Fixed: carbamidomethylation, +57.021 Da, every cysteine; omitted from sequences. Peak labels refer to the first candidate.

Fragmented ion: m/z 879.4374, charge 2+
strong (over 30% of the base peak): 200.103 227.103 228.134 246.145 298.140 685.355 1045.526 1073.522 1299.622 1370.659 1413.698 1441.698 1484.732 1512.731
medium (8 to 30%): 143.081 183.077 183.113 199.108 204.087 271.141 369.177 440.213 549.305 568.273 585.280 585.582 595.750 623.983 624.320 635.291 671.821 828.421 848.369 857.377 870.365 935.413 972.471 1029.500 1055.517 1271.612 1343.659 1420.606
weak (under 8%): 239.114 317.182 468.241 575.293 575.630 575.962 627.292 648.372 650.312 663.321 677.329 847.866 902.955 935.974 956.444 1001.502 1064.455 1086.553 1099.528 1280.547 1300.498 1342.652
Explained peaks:
ion	m/z
y2	246.145
y3	317.182
y7	685.355
y11	1086.553
b7	828.421
b9	972.471
b10	1073.522
b12	1299.622
b12++	650.312
b13	1370.659
b14	1441.698
b15	1512.731
y2-H2O	228.134
b10-H2O	1055.517
a10	1045.526
a13	1342.652
a14	1413.698
a15	1484.732
int. AAQ	271.141
int. PEA	298.140
int. PEAA	369.177
int. PEAAA	440.213
int. PEAAAQ	568.273
Ranking:
1. VSNEELRGSTPEAAAQV (0.99)
Formula: C72H120N22O29 | Precursor error: +0.6 ppm | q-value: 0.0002 | Source protein: Elongation factor 1-gamma (Eef1g, Q9D8N0) | Protein positions: 79-95 | Species: Mus musculus | Measured neutral mass: 1756.860 Da | Residues whose order the peaks leave open: V1-L6, G8-S9, P11-E12, Q16-V17

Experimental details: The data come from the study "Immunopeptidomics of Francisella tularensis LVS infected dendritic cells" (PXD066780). Digestion protocol: none (no protease). Which instrument? Q Exactive.